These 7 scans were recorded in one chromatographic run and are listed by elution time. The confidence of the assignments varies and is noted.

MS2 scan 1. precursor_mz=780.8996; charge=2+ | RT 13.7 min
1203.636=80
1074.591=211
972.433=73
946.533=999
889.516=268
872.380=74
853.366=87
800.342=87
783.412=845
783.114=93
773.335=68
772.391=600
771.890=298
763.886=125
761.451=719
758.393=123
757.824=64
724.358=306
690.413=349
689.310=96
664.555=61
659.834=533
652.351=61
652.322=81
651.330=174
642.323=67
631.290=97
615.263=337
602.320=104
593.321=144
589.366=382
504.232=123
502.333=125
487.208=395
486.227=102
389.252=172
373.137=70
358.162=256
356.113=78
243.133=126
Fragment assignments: 389.252 y3; 502.333 y4; 589.366 y5; 690.413 y6; 761.451 y7; 889.516 y8; 946.533 y9; 1074.591 y10; 1203.636 y11; 602.320 y11²⁺; 659.834 y12²⁺; 724.358 y13²⁺; 243.133 b2; 358.162 b3; 487.208 b4; 615.263 b5; 800.342 b7; 972.433 b9; 593.321 y11-H2O²⁺; 651.330 y12-NH3²⁺; 853.366 b8-H2O; 771.890 precursor-H2O²⁺; 772.391 precursor-NH3²⁺; 373.137 int. DEQ
Best hit: LEDEQGQATSLGK(cam)K, 65%; else LEDEQGQATSLGKK(cam), 5%
These differ only in where the modification sits.

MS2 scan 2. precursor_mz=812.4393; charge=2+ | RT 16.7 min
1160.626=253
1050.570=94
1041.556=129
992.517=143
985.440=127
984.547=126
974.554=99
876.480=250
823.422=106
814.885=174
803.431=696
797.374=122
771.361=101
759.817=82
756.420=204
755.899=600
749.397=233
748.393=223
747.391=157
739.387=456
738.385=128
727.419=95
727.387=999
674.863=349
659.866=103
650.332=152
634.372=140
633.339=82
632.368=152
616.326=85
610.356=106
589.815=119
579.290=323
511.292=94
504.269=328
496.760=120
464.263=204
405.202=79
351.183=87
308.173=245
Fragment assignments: 405.202 y3; 504.269 y4; 632.368 y5; 747.391 y6; 974.554 y8; 1160.626 y10; 727.387 y13²⁺; 755.899 y14²⁺; 308.173 b3; 464.263 b5; 579.290 b6; 650.332 b7; 749.397 b8; 992.517 b10; 496.760 b10²⁺; 674.863 b13²⁺; 739.387 b14²⁺; 803.431 precursor-H2O²⁺
Best hit: IGHGVDAVKDKVEQ(deam)K, 98%

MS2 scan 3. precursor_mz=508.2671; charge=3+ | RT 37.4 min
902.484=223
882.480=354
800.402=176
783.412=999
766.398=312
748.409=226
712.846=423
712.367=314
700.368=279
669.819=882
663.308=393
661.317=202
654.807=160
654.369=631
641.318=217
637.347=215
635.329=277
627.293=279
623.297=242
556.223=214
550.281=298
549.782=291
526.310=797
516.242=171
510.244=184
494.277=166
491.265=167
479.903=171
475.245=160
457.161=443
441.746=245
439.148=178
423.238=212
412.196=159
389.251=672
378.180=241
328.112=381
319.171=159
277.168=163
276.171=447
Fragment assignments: 276.171 y2; 389.251 y3; 526.310 y4; 654.369 y5; 783.412 y6; 882.480 y7; 441.746 y7²⁺; 549.782 y9²⁺; 712.367 y12²⁺; 475.245 y12³⁺; 641.318 b6; 637.347 y5-NH3; 319.171 y5-NH3²⁺; 623.297 b6-H2O; 550.281 y9²⁺ iso1
Best hit: VLT(-h2o)ESEVEQHLTR, 55%; else VLTE(-h2o)SEVEQHLTR, 30%
These differ only in where the modification sits.

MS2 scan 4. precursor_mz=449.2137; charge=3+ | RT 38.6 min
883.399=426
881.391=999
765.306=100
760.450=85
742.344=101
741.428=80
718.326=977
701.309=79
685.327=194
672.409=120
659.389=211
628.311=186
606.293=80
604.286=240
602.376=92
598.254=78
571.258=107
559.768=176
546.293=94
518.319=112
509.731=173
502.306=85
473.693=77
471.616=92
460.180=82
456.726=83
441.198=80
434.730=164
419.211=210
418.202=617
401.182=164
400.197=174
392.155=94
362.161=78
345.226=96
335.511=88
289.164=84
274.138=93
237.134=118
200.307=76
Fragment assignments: nothing assigned
Best hit: no reliable match

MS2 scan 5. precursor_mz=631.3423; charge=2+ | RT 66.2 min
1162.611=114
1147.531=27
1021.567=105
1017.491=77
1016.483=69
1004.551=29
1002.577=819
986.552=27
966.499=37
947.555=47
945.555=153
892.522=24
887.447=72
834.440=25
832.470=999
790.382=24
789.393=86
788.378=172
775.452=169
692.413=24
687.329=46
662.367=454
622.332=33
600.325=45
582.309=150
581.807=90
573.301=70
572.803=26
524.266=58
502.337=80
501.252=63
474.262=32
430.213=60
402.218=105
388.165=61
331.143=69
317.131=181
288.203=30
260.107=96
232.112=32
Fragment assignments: 288.203 y2; 502.337 y4; 662.367 y5; 775.452 y6; 832.470 y7; 945.555 y8; 1002.577 y9; 1162.611 y10; 581.807 y10²⁺; 260.107 b2; 317.131 b3; 430.213 b4; 600.325 b6; 572.803 y10-H2O²⁺; 573.301 y10-NH3²⁺; 582.309 b6-H2O; 232.112 a2; 402.218 a4; 622.332 precursor-H2O²⁺; 331.143 int. C(cam)GL; 388.165 int. C(cam)GLG
Best hit: VC(cam)GLGLC(cam)TLLR, 75%

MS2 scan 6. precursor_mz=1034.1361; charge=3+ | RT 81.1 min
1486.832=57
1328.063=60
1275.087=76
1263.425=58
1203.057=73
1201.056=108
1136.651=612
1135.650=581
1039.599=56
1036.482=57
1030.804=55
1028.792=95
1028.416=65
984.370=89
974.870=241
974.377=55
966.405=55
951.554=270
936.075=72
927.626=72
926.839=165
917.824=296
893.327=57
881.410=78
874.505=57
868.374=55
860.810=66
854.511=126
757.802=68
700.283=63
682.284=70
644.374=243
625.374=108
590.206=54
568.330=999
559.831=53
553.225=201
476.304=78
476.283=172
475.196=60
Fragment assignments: 476.283 y4; 644.374 y6; 854.511 y8; 951.554 y9; 1135.650 y11; 568.330 y11²⁺; 1201.056 y21²⁺; 553.225 b5; 1263.425 b10; 682.284 b6-H2O; 475.196 int. LC(cam)NS; 1136.651 y11 iso1
Best hit: SSSYQFC(cam)C(cam)NEN(deam)LC(cam)NSLPSPPLPALTSR, 45%; else SSSYQFC(cam)C(cam)NENLC(cam)N(deam)SLPSPPLPALTSR, 25%; else SSSYQFC(cam)C(cam)N(deam)ENLC(cam)NSLPSPPLPALTSR, 15%
These differ only in where the modification sits.

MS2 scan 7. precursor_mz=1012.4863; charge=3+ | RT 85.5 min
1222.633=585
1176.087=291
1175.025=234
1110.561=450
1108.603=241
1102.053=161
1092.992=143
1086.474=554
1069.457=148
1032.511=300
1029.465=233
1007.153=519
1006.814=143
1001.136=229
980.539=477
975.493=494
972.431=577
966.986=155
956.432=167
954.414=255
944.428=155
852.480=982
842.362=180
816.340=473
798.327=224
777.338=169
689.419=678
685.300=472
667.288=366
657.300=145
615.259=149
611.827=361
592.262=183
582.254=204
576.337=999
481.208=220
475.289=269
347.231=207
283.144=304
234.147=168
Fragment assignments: nothing assigned
Best hit: no peptide assigned

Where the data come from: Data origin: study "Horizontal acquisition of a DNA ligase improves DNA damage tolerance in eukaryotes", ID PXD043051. The sample comes from Adineta vaga. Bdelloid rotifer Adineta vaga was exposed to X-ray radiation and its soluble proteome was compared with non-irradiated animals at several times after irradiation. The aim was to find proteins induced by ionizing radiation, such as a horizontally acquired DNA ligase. Experimental condition: material: whole animal soluble protein extract. Proteins were subjected to digestion with trypsin. Instrument of acquisition: timsTOF Pro.